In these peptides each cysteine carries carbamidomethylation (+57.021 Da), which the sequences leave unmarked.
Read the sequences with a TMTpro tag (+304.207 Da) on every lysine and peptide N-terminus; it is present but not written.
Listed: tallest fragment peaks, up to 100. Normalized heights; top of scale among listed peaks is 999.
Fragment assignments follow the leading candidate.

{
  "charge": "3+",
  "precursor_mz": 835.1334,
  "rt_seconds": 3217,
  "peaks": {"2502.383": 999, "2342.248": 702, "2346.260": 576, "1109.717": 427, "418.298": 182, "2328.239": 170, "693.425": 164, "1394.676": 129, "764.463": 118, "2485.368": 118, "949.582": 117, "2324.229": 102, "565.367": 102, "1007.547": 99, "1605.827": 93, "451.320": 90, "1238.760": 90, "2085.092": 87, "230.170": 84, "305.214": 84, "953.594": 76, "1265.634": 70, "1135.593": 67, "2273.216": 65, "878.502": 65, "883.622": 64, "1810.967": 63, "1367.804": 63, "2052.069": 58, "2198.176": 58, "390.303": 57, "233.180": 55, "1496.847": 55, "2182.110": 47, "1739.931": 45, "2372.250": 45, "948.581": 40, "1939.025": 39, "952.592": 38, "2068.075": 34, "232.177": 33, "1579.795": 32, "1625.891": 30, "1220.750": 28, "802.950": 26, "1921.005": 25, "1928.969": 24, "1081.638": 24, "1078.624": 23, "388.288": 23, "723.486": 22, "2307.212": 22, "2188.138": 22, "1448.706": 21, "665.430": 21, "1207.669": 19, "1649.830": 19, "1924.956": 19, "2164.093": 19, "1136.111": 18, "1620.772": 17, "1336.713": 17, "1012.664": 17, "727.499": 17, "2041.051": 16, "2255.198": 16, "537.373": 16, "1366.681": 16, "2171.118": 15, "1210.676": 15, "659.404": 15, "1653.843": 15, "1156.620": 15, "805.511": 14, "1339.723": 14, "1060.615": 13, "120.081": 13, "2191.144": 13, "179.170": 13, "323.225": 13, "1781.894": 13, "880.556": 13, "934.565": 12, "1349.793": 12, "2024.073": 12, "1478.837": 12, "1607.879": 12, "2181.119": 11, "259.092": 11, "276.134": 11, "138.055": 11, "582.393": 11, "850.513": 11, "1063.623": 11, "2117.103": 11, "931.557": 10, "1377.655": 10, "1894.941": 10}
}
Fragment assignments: 451.320: y1; 883.622: y2; 1012.664: y3; 1109.717: y4; 1238.760: y5; 1367.804: y6; 1496.847: y7; 1625.891: y8; 1739.931: y9; 1810.967: y10; 1939.025: y11; 418.298: b1; 565.367: b2; 693.425: b3; 764.463: b4; 878.502: b5; 1007.547: b6; 1265.634: b8; 1394.676: b9; 1620.772: b11; 1220.750: y5-18; 1349.793: y6-18; 1478.837: y7-18; 1607.879: y8-18; 1921.005: y11-18; 2068.075: y12-18; 1377.655: b9-17; 390.303: a1; 537.373: a2; 665.430: a3; 850.513: a5; 1366.681: a9; 659.404: int(PEK); 120.081: imm. F; 305.214: intact tag
Proposed peptides:
* LFQANEEEEPEKK: 99%
Mass error: -0.2 ppm
Bonds covered: 12 of 12
Precursor neutral mass: 2502.378 Da
Residues whose order the peaks leave open: none

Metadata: Sample source (organism): Rattus norvegicus. Sample details: material: hippocampus; time: aged (70 weeks old at start); tmt mix: ethanol gavage and water gavage rats; fraction: 2. Digested with trypsin. MS instrument: Q Exactive HF.